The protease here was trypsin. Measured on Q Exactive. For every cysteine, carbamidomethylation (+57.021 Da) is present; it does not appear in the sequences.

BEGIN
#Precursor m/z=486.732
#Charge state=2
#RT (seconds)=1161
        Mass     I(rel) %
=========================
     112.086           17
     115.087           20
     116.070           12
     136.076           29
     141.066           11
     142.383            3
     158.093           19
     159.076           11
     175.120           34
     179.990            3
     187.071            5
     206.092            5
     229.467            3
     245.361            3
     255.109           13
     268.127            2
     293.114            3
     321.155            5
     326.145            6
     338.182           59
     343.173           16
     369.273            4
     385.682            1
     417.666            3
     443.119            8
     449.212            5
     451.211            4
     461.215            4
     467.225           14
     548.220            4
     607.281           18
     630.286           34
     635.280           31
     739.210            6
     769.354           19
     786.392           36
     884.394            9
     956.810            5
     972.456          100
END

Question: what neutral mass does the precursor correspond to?
Neutral mass: 971.449 Da; formula: (m/z − 1.00728) × 2.

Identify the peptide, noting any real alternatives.
- ADRYEYR (99%)

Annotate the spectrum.
112.086 is immonium R-NH3; 136.076 is immonium Y; 158.093 is y1-NH3; 159.076 is a2; 175.120 is y1; 187.071 is b2; 293.114 is int YE; 321.155 is y2-NH3; 326.145 is b3-NH3; 338.182 is y2; 343.173 is b3; 449.212 is y3-H2O; 451.211 is y6++; 467.225 is y3; 607.281 is a5; 630.286 is y4; 635.280 is b5; 769.354 is y5-NH3; 786.392 is y5; 884.394 is y6-NH3; 972.456 is prec

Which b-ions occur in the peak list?
b2, b3 and b5.

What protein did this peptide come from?
Membrane protein insertase YidC (yidC, A0AA87TFL3, Treponema medium), residues 227 to 233.

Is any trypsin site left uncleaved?
Yes: after R3 (1 in all).